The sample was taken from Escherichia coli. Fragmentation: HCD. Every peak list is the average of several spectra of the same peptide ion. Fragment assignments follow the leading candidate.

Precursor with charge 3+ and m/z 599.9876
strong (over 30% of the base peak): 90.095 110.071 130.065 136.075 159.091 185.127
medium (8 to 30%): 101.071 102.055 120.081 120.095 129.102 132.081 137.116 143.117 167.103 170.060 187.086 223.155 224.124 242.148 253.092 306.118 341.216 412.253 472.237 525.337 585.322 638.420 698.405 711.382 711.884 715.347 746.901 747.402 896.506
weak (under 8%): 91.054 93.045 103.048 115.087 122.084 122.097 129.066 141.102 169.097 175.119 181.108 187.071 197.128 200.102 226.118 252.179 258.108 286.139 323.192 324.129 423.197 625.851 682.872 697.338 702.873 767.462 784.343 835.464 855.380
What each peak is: 185.127 is y1 +R[+10.0083], 472.237 is y4 +GTE, 585.322 is y5 +I, 698.405 is y6 +I, 835.464 is y7 +H, 253.092 is b2 +HD, 324.129 is b3 +A, 423.197 is b4 +V, 306.118 is b3-H2O, 258.108 is int(EAG), 286.139 is int(DAV), 102.055 is E immonium, 110.071 is H immonium
Potential peptides:
1. HDAVLEAGGLHIIGTER[+10.0083]: confident, 99%
Molecular formula: C71[13C]6H126N20[15N]4O25
Backbone bonds with an ion: 8 of 16